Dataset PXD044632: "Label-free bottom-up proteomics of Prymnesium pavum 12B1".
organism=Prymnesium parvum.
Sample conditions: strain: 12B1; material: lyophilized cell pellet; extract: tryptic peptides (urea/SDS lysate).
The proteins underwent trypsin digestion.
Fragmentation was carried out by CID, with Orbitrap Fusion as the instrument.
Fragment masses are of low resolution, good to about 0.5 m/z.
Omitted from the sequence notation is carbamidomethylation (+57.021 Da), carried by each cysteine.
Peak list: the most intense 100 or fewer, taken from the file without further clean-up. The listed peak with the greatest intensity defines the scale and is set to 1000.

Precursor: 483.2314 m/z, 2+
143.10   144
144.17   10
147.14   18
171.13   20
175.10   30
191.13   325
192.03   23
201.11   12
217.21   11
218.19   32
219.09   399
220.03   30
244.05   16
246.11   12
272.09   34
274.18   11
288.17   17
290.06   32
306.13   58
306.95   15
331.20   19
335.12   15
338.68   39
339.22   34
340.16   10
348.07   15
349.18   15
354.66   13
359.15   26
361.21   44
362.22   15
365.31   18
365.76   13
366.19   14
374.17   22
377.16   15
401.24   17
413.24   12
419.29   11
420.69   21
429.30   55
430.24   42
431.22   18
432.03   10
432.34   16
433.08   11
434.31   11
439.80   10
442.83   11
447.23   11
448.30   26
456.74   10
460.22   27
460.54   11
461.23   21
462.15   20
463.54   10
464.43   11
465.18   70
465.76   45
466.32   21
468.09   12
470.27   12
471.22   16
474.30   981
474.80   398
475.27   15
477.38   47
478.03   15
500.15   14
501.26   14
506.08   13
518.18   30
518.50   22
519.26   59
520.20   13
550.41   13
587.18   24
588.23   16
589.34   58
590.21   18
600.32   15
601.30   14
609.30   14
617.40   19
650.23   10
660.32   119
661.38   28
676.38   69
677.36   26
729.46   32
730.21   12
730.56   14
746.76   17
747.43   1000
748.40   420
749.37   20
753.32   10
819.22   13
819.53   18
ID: SMSAEEIAK (prob. 0.99)
PTMs: none
Calculated monoisotopic mass: 964.4535 Da
Share of listed intensity explained: 54%
Bond coverage: 5 of 8
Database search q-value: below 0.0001
From protein: Uncharacterized protein (AB1Y20_012930, A0AB34IMR4)
Residues: 727-735
Protein's organism: Prymnesium parvum
Measured neutral mass: 964.448 Da
Residues the ladder does not order: S1-M2, E6-I7, A8-K9
Marked peaks: 747.43: y7; 474.30: prec-18(2+); 219.09: b2; 191.13: a2; 660.32: y6; 589.34: y5; 306.13: b3; 218.19: y2; 729.46: y7-18; 661.38: y6+i; 460.22: y4; 359.15: b4-18; 374.17: y7(2+); 590.21: y5+i